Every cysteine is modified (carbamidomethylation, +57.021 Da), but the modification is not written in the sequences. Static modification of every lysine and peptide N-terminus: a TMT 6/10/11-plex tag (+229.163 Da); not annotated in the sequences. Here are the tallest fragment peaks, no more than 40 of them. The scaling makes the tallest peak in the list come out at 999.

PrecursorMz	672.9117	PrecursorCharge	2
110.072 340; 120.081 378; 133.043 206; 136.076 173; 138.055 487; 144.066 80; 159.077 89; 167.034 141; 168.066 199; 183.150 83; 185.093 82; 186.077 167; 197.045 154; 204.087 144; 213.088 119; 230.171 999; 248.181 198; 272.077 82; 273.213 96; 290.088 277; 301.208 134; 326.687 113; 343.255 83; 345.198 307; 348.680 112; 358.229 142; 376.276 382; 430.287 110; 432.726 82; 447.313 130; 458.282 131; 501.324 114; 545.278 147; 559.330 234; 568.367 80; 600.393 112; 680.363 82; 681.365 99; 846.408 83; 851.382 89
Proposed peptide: N[Deamidated]ITLPEAK (prob. 99%)
PTMs: deamidation on N1 | Formula: C55[13C]8H107N11[15N]2O18 | Calculated monoisotopic mass: 1343.8066 Da | Precursor error: +1.7 ppm | Protein match: Ferric-chelate reductase 1 (FRRS1, Q8K385)
Peak identities: y1 +K (376.276), y2 +A (447.313), b1 +N[Deamidated] (345.198), b2 +I (458.282), b3 +T (559.330), a2 (430.287), intact tag (230.171)

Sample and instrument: Sample organism: Mus musculus. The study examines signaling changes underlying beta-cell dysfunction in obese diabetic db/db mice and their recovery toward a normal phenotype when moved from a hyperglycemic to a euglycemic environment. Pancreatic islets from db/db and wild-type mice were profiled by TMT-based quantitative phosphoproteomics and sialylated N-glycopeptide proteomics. Experimental condition: strain: C57BL/6J; material: pancreatic islets.